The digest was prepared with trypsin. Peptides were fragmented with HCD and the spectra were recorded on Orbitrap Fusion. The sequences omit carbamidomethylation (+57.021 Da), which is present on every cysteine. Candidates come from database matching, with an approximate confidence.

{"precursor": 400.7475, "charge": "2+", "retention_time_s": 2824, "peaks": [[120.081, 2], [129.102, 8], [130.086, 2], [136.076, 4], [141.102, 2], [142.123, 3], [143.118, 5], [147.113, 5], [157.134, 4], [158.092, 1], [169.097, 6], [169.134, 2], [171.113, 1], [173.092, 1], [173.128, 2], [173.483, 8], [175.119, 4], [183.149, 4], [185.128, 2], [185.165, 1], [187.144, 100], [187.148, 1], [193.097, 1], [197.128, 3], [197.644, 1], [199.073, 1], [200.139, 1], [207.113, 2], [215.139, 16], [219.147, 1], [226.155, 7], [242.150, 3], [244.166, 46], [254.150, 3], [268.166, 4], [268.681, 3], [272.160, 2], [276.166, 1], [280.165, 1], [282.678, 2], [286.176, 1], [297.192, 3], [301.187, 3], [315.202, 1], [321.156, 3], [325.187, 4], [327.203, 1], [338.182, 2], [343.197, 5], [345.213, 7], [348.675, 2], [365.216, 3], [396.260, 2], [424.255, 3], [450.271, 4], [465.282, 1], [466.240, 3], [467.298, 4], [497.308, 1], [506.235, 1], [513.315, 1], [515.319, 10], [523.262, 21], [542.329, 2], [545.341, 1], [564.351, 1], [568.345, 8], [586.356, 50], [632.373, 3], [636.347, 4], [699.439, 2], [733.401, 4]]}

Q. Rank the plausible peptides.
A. TLAGLTPK, 0.99

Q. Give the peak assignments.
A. {"y1": 147.113, "y2": 244.166, "y3": 345.213, "y5": 515.319, "y6": 586.356, "y7": 699.439, "b2": 215.139, "b3": 286.176, "b4": 343.197, "y1-H2O": 129.102, "y1-NH3": 130.086, "y2-H2O": 226.155, "y3-H2O": 327.203, "y5-H2O": 497.308, "y6-H2O": 568.345, "b2-H2O": 197.128, "b3-H2O": 268.166, "b4-H2O": 325.187, "a2": 187.144, "a4": 315.202, "internal-GL-CO": 143.118, "internal-LA-CO": 157.134, "internal-GL": 171.113, "internal-LA": 185.128, "internal-LAG": 242.150, "internal-GLT-H2O": 254.150, "internal-GLT": 272.160}

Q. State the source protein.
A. Phosphoglycerate kinase, chloroplastic (P41758), residues 402 to 409; the same sequence is also encoded elsewhere (other genes: 1).

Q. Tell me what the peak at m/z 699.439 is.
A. m/z: 699.439 | Ion: y7 | Description: the last 7 residues (LAGLTPK), charge 1+